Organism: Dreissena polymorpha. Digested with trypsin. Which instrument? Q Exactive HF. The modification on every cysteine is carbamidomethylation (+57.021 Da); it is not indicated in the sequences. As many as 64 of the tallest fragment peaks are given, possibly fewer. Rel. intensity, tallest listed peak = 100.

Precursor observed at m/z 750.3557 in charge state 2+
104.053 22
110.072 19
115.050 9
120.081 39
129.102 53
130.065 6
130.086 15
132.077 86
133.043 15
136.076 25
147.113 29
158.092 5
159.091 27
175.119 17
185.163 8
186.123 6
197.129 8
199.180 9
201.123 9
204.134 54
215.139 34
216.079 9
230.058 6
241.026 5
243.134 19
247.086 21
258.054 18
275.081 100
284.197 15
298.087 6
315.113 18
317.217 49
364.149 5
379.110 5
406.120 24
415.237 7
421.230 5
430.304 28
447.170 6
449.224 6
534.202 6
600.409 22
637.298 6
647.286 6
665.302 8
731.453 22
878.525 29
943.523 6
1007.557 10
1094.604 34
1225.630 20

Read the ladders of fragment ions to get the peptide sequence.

A precursor at m/z 750.3557 with charge 2+ means a neutral mass of 1498.697 Da.

Starting from water plus a proton (19.018), the y series reads from the C-terminus:
y1 147.113: +128.095 = K
y2 204.134: +57.021 = G
y3 317.217: +113.083 = L/I
y4 430.304: +113.087 = L/I
y6 600.409: +170.105 = possibly A + V, or G + L/I
y7 731.453: +131.044 = M
y8 878.525: +147.072 = F
y9 1007.557: +129.032 = E
y10 1094.604: +87.047 = S
y11 1225.630: +131.026 = M
Taking the last y ion from MH+ leaves 274.07 = possibly C(+57.02) + N

Reading the b ions from the N-terminus, with a proton (1.007) as the start:
b2 275.081: +274.074 = possibly C(+57.02) + N
b3 406.120: +131.039 = M

Putting the steps together: [gap 274.074]MSEFM[gap 170.105]LLGK. This is not a full sequence. Each L may be isoleucine.

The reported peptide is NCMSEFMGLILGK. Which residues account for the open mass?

NC(+57.02) accounts for the 274.074 gap (calc. 274.074).
GL accounts for the 170.105 gap (calc. 170.106).
Peptide mass: 1498.698 Da (calculated).

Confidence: 0.99
Ions assigned: immonium M = 104.053, immonium F = 120.081, y1-H2O = 129.102, y1-NH3 = 130.086, immonium C(cam) = 133.043, y1 = 147.113, y2-H2O = 186.123, y2 = 204.134, a2 = 247.086, b2-NH3 = 258.054, b2 = 275.081, internal GLI = 284.197, y3 = 317.217, internal SEF = 364.149, internal CMS = 379.110, b3 = 406.120, internal MGLI = 415.237, y4 = 430.304, internal FMGL = 449.224, y6 = 600.409, y7 = 731.453, y8 = 878.525, y9 = 1007.557, y10 = 1094.604, y11 = 1225.630